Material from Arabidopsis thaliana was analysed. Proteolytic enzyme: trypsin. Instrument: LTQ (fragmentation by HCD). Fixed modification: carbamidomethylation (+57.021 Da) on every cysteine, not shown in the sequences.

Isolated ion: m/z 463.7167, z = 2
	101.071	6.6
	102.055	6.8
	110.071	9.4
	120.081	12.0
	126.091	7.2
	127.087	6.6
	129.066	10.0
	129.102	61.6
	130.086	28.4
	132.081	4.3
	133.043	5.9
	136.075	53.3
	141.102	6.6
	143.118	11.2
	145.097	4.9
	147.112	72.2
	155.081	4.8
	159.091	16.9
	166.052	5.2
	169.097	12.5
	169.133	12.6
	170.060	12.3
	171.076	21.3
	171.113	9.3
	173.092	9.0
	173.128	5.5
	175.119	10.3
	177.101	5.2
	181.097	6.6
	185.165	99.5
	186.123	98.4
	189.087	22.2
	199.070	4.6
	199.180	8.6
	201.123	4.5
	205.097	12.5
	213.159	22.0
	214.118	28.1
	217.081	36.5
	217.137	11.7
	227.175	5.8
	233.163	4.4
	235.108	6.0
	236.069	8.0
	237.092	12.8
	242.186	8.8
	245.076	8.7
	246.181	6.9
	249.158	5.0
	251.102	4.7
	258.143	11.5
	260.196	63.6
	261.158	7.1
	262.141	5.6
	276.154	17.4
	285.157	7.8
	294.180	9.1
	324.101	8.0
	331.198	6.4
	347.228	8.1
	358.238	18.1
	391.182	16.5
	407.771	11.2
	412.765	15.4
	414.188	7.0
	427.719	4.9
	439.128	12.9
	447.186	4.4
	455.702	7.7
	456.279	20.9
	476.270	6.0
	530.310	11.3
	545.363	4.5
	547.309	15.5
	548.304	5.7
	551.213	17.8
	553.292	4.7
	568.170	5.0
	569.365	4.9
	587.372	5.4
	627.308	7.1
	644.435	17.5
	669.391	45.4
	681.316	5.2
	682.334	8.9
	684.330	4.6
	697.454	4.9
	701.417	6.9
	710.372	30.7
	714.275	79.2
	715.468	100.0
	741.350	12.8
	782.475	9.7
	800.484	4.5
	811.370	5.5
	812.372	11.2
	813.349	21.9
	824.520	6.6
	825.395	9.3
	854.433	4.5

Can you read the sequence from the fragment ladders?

For the precursor at m/z 463.7167 in charge state 2+, the neutral mass is 925.419 Da.

y ions: C-terminus first, starting mass water plus a proton (19.018):
y1 147.112: +128.094 = K
y2 276.154: +129.042 = E
y3 391.182: +115.028 = D
y4 551.213: +160.031 = C(+57.02)
y5 714.275: +163.062 = Y
y6 813.349: +99.074 = V
Final y -> MH+: 113.08 = L/I

LVYCDEK, calculated mass 925.422 Da, is the peptide that was matched. Note that the steps do not separate L from I.

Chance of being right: 99%
Peaks accounted for: 102.055 (E immonium) | 129.102 (y1-H2O) | 130.086 (y1-NH3) | 133.043 (C(cam) immonium) | 136.075 (Y immonium) | 147.112 (y1) | 185.165 (a2) | 213.159 (b2) | 258.143 (y2-H2O) | 276.154 (y2) | 391.182 (y3) | 439.128 (int YCD) | 551.213 (y4) | 568.170 (int YCDE) | 714.275 (y5) | 813.349 (y6)